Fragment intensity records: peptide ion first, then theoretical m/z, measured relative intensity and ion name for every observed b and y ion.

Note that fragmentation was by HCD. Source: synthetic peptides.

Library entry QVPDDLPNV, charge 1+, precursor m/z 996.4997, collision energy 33
228.1343 0.08 b2
232.1292 0.14 y2
325.1870 0.02 b3
329.1819 1.00 y3
440.2140 0.03 b4
442.2660 0.07 y4
555.2409 0.03 b5
557.2930 0.02 y5
668.3250 0.09 b6
769.3727 0.18 y7
879.4207 0.01 b8

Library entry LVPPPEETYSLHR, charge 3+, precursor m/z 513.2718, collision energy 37
156.5926 0.03 y2²⁺
175.1190 0.25 y1
213.1346 0.02 y3²⁺
213.1598 0.13 b2
256.6506 0.06 y4²⁺
312.1779 0.23 y2
338.1823 0.05 y5²⁺
388.7061 0.01 y6²⁺
425.2619 0.19 y3
512.2939 0.56 y4
517.7487 0.03 y8²⁺
566.2751 0.50 y9²⁺
614.8015 1.00 y10²⁺
663.3279 0.09 y11²⁺
675.3573 0.22 y5
776.4050 0.19 y6
905.4476 0.24 y7
1034.4901 0.20 y8
1113.5463 0.01 b10
1131.5430 0.45 y9
1228.5957 0.07 y10

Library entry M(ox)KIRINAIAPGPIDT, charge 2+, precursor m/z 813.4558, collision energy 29
235.0925 0.02 y2
276.1376 0.02 b2
389.2217 0.01 b3
422.2471 0.02 b7²⁺
445.2293 0.18 y4
478.7891 0.02 b8²⁺
502.2508 0.07 y5
514.3077 0.07 b9²⁺
545.3228 0.02 b4
562.8340 0.03 b10²⁺
591.3448 0.07 b11²⁺
599.3035 1.00 y6
639.8712 0.05 b12²⁺
658.4069 0.01 b5
670.3406 0.26 y7
696.4132 0.05 b13²⁺
753.9267 0.04 b14²⁺
772.4498 0.02 b6
843.4869 0.04 b7
956.5710 0.25 b8
1027.6082 0.89 b9
1181.6824 0.08 b11
1237.6899 0.01 y12

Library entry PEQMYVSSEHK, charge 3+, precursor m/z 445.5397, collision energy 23
147.1128 0.02 y1
227.1026 0.05 b2
250.6268 0.02 y4²⁺
284.1717 0.06 y2
294.1428 0.22 y5²⁺
343.6770 0.10 y6²⁺
355.1612 0.19 b3
413.2143 0.03 y3
425.2087 0.02 y7²⁺
486.2017 0.44 b4
490.7289 0.02 y8²⁺
500.2463 0.18 y4
554.7582 0.04 y9²⁺
587.2784 1.00 y5
594.7531 0.01 b10²⁺
619.2795 0.06 y10²⁺
649.2650 0.55 b5
686.3468 0.26 y6
748.3334 0.08 b6
849.4101 0.04 y7

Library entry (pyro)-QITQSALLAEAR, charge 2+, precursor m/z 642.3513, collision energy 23
175.1190 0.08 y1
225.1234 0.01 b2
246.1561 0.26 y2
326.1711 0.26 b3
375.1987 0.41 y3
446.2358 1.00 y4
454.2296 0.33 b4
479.7694 0.20 y9²⁺
530.2933 0.30 y10²⁺
541.2617 0.30 b5
559.3198 0.85 y5
612.2988 0.43 b6
672.4039 0.75 y6
725.3828 0.47 b7
743.4410 0.49 y7
830.4730 0.84 y8
838.4669 0.17 b8
909.5040 0.08 b9
958.5316 0.08 y9

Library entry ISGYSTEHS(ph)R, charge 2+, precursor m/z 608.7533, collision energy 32
175.1190 0.56 y1
201.1234 1.00 b2
258.1448 0.32 b3
508.6953 0.54 y8²⁺
552.2113 0.84 y9²⁺
709.2665 0.21 y5
796.2985 0.68 y6
1016.3833 0.61 y8
1103.4153 0.58 y9

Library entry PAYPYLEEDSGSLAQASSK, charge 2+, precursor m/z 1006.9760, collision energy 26
147.1128 0.02 y1
169.0972 0.25 b2
234.1448 0.03 y2
321.1768 0.11 y3
332.1605 0.47 b3
392.2140 0.09 y4
429.2133 0.02 b4
520.2725 0.08 y5
591.3097 0.09 y6
592.2766 0.09 b5
705.3607 0.17 b6
791.4258 0.08 y8
834.4033 0.09 b7
841.3994 1.00 y16²⁺
848.4472 0.09 y9
922.9311 0.73 y17²⁺
935.4792 0.19 y10
963.4458 0.08 b8
1050.5062 0.11 y11
1078.4728 0.11 b9
1179.5488 0.20 y12
1308.5914 0.23 y13
1309.5583 0.11 b12
1421.6754 0.11 y14
1422.6423 0.03 b13
1681.7915 0.27 y16

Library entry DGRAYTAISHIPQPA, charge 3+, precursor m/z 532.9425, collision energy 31
187.1077 1.00 y2
332.6561 0.02 b6²⁺
412.2191 0.02 y4
468.2327 0.01 b9²⁺
536.7621 0.59 b10²⁺
593.3042 0.67 b11²⁺
641.8306 0.07 b12²⁺
664.3049 0.02 b6
705.8599 0.47 b13²⁺
735.3420 0.06 b7
848.4261 0.04 b8
935.4581 0.12 b9
1072.5171 0.06 b10
1185.6011 0.10 b11

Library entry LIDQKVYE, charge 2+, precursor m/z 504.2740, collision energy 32
148.0604 0.34 y1
227.1754 0.47 b2
311.1237 0.38 y2
342.2024 0.06 b3
470.2609 0.06 b4
538.2871 0.45 y4
598.3559 0.11 b5
666.3457 0.30 y5
697.4243 0.26 b6
781.3727 1.00 y6
860.4876 0.04 b7
894.4567 0.21 y7